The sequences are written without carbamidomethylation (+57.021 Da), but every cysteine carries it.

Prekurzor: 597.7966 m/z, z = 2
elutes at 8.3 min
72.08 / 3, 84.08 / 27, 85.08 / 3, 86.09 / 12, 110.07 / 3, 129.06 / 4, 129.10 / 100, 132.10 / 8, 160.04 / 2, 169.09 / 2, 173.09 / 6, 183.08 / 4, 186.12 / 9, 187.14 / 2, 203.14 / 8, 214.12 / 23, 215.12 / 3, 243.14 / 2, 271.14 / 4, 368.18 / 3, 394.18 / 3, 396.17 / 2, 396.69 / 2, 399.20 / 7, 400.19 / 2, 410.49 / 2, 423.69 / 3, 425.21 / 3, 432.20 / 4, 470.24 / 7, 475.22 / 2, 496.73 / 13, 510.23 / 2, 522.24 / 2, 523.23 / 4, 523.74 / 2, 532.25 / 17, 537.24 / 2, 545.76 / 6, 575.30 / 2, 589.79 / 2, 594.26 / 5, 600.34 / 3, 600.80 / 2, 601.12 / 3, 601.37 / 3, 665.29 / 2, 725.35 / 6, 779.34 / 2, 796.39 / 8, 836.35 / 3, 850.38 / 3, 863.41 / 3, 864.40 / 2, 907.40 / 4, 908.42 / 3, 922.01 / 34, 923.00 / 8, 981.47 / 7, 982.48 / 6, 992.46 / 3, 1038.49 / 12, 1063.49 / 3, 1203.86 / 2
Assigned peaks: 203.14 y2 +LA, 796.39 y7, 981.47 y9 +GQ, 214.12 b2 +VN, 271.14 b3 +G, 399.20 b4 +Q, 992.46 b9, 186.12 a2, 243.14 a3, 72.08 Imm-V, 86.09 Imm-L/I
Best match: VNGQYIMEGLA
Match confidence: 35%
Other candidates: anything else (prob. 65%)
Neutral mass: 1193.579 Da

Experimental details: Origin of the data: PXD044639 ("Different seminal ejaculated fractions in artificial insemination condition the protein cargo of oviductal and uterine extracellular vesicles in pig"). Organism(s): Sus scrofa domesticus. Sample conditions: strain: Large White x Landrace crossbred sows; time: day 6 after onset of estrus or insemination; method: Agilent 6550 Q-TOF, reversed-phase C18, positive ESI, auto MS/MS. Protein cleavage by trypsin. The method of fragmentation was CID.